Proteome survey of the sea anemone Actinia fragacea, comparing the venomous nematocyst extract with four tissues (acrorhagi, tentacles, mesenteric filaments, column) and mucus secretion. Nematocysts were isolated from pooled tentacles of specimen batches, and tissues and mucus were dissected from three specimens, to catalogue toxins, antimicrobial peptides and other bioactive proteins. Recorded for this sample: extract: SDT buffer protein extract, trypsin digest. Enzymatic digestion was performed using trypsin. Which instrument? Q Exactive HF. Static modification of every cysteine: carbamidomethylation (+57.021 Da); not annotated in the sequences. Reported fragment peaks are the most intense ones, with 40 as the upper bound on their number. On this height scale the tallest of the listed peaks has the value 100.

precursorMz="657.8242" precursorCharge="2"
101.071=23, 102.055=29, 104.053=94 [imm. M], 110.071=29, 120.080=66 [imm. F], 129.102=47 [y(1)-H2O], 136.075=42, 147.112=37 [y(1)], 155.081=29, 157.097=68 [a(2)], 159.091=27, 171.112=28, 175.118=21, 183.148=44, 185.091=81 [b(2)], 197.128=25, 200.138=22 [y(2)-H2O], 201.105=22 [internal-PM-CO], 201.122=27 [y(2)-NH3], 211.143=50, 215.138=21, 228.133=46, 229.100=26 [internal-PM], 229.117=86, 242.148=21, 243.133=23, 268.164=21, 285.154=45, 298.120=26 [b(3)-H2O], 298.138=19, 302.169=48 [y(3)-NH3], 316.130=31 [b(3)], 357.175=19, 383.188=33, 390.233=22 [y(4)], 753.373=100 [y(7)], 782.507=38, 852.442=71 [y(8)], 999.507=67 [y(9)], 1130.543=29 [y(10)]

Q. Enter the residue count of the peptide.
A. 12 residues.

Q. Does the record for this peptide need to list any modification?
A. None.

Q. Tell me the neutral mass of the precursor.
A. 1313.634 Da, i.e. (m/z − 1.00728) × 2.

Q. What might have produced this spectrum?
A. SPMFVFTDATAK
Chance of being right: 99%
Alternatives: none

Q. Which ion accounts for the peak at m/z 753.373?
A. m/z 753.373 is assigned as y(7), that is, the last 7 residues (FTDATAK), charge 1+.

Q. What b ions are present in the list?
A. b2 and b3.

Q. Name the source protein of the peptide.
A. Hemicentin-2-like (LOC116292694, A0A6P8HTE5, Actinia tenebrosa), residues 254 to 265; number of other genes with the same peptide: 1.